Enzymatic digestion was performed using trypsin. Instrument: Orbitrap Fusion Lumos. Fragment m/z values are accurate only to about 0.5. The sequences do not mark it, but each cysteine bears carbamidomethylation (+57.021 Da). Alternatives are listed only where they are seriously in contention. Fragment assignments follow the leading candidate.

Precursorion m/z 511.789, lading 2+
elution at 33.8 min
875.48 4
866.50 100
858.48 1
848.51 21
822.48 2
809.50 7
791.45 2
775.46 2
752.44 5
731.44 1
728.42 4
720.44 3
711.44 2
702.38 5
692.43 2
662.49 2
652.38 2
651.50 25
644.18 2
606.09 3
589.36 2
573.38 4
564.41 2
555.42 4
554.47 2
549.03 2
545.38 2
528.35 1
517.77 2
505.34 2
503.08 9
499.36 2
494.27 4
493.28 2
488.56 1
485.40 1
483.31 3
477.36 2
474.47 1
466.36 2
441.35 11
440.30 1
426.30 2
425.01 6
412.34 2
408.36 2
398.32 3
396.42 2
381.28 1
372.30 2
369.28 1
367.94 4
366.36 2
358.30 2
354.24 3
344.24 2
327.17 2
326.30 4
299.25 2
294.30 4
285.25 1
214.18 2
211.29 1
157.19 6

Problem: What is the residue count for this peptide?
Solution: Peptide length = 10 residues.

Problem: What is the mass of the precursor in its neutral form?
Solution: 1021.563 Da [(m/z − 1.00728) × 2].

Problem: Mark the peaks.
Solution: 157.19: b2, 294.30: y2, 326.30: y5++, 344.24: a5, 354.24: b5-H2O, 441.35: y3, 483.31: y9++, 503.08: precursor-H2O++, 651.50: y5, 652.38: y5 isotope, 711.44: b8-H2O, 752.44: y6, 809.50: y7, 848.51: y8-H2O or a9, 866.50: y8

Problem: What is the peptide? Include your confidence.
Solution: GVGGTPIFFK
ID confidence: 0.99
Next best: none found